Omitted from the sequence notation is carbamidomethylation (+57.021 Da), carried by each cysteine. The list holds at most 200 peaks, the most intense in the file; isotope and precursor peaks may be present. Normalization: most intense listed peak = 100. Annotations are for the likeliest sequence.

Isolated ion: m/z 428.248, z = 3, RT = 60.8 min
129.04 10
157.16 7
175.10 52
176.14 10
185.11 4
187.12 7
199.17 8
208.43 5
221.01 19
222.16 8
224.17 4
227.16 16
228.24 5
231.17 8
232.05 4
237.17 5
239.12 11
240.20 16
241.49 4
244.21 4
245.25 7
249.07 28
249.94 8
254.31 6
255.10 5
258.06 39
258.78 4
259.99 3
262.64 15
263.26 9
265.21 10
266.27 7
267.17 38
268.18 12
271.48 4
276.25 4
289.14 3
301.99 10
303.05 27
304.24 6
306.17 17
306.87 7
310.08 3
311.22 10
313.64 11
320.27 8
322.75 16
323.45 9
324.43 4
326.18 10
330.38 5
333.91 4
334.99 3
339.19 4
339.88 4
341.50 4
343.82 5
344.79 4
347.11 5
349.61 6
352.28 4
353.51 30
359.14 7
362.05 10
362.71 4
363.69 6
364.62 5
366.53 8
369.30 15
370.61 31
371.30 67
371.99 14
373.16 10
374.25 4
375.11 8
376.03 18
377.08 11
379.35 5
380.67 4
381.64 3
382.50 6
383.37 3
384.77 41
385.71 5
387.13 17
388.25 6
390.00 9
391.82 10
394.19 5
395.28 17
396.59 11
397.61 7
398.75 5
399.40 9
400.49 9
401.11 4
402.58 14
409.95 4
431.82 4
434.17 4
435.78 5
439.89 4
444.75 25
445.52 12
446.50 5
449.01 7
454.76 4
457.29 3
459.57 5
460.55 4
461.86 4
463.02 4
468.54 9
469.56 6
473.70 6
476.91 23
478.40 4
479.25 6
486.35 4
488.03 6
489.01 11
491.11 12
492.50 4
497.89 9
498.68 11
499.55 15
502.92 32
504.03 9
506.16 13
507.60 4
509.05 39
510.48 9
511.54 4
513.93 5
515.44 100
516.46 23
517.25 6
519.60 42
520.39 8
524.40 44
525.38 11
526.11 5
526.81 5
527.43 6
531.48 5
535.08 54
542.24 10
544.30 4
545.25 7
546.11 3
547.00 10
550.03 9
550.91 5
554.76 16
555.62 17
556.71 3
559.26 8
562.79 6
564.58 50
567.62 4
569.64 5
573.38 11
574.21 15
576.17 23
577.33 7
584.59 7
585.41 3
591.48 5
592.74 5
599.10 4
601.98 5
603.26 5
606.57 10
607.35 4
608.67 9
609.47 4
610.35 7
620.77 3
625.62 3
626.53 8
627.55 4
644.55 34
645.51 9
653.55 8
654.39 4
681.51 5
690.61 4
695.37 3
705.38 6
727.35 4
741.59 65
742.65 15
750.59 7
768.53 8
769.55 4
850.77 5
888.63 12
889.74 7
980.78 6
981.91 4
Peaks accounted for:
175.10: y1 +R
515.44: y4 +VLK
644.55: y5 +E
322.75: y5^2+
741.59: y6 +P
371.30: y6^2+
888.63: y7 +F
444.75: y7^2+
509.05: y8^2+ +K
573.38: y9^2+ +E
267.17: b2 +HE
395.28: b3 +K
542.24: b4 +F
384.77: b6^2+ +PE
491.11: b8^2+ +VL
370.61: b9^3+ +K
524.40: b4-H2O
239.12: a2
516.46: y4 iso1
525.38: b4-H2O iso1
645.51: y5 iso1
742.65: y6 iso1
889.74: y7 iso1
Hits:
* HEKFPEVLKR 0.99
Mods: none
Chemical formula: C59H95N17O15
Calculated monoisotopic mass: 1281.7194 Da
Intensity explained: 32%
Bond coverage: 8 of 9
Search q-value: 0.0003
Protein match: Creatine kinase B-type (CKB, Q5EA61)
Protein positions: 305-314
Protein's organism: Bos taurus
Order not fixed by the main ion series: V7-L8

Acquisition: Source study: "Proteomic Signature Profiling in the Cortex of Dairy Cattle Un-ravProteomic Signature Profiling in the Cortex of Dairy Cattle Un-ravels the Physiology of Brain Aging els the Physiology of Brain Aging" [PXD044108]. The sample was taken from Bos taurus. Sample conditions: material: brain cortex; health: healthy; treatment: aged (16-24 years). Protease for the digest: trypsin. For these measurements the instrument was LTQ Orbitrap and fragmentation was done by CID. Expect fragment mass errors of up to 0.5 m/z.